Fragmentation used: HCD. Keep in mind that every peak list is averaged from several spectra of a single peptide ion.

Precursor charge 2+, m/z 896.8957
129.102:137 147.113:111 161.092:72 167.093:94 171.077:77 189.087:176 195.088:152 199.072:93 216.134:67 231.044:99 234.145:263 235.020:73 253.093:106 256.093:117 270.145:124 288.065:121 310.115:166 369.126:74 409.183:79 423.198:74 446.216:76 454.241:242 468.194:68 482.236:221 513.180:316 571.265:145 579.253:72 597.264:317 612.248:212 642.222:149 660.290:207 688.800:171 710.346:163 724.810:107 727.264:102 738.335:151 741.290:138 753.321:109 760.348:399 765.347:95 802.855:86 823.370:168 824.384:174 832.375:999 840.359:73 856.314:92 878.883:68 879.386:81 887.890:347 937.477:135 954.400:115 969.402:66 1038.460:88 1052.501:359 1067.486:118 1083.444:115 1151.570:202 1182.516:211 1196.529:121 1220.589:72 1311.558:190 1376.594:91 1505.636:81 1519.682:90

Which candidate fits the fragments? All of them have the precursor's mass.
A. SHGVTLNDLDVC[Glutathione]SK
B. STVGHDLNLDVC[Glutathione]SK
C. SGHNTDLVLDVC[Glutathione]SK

Answer: B

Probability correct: 99%
Fragment assignments: 129.10 [y1-H2O]; 147.11 [y1]; 161.09 [a2]; 167.09 [int. GH-CO]; 171.08 [b2-H2O]; 189.09 [b2]; 195.09 [int. GH]; 216.13 [y2-H2O]; 234.15 [y2]; 253.09 [int. HD]; 270.15 [b3-H2O]; 310.12 [int. GHD]; 409.18 [int. VGHD]; 423.20 [int. GHDL]; 454.24 [a5]; 482.24 [b5]; 579.25 [b6-H2O]; 597.26 [b6]; 642.22 [y3]; 710.35 [b7]; 724.81 [y10 2+]; 741.29 [y4]; 753.32 [y11 2+]; 802.86 [y12 2+]; 824.38 [b8]; 856.31 [y5]; 887.89 [p-H2O 2+]; 937.48 [b9]; 969.40 [y6]; 1052.50 [b10]; 1083.44 [y7]; 1151.57 [b11]; 1196.53 [y8]; 1311.56 [y9]; 1505.64 [y11]